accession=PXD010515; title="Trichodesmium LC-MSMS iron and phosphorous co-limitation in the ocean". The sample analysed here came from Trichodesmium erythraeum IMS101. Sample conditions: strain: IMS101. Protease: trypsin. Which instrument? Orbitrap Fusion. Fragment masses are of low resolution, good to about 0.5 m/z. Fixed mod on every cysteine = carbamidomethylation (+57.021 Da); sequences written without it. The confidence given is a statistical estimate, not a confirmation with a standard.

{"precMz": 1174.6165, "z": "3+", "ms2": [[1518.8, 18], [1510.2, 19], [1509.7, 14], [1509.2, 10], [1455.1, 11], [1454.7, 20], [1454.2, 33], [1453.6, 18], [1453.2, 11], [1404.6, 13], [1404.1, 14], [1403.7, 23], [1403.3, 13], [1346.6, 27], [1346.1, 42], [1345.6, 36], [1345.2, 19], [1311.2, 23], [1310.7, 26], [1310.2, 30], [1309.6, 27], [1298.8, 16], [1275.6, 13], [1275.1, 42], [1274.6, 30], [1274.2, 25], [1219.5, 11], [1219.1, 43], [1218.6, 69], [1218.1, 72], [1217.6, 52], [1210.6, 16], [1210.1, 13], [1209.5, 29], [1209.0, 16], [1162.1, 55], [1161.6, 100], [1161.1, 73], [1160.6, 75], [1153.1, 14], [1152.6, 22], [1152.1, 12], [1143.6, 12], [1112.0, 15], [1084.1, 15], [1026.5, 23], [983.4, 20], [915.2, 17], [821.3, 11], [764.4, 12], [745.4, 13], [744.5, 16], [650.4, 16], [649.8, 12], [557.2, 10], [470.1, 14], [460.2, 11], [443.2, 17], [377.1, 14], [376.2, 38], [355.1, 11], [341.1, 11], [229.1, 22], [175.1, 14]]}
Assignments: 175.1 -> y(1), 229.1 -> b(2), 341.1 -> y(3)-H2O, 376.2 -> b(3), 377.1 -> b(3) 13C, 443.2 -> y(4)-NH3, 460.2 -> y(4), 557.2 -> y(5)-NH3, 744.5 -> y(7), 764.4 -> y(14)(2+), 983.4 -> y(19)(2+), 1026.5 -> y(20)(2+), 1084.1 -> y(21)(2+), 1112.0 -> y(22)(2+), 1160.6 -> y(23)(2+), 1218.1 -> y(24)(2+), 1274.2 -> y(25)(2+), 1275.1 -> b(25)-H2O(2+) or b(25)-NH3(2+), 1298.8 -> y(12), 1310.2 -> y(26)(2+), 1345.6 -> y(27)(2+), 1453.2 -> y(29)(2+)
Interpretation: LDFIQTDAAINPGNSGGPLLNDRGEVIGINTAIR - 0.99
Modified residues: none | Formula: C152H249N45O51 | Error: +0.1 ppm | Intensity explained: 34% | Cleavages seen: 17 of 33 | Source protein: Peptidase S1 and S6, chymotrypsin/Hap (Tery_3517, Q10YR7) | Position in protein: 236-269 | Organism: Trichodesmium erythraeum | Observed mass: 3520.828 Da | Stretches of unproven order: L1-D2, I4-Q5, T6-D7, G16-L20, N21-D22, R23-I27, G28-N30, T31-I33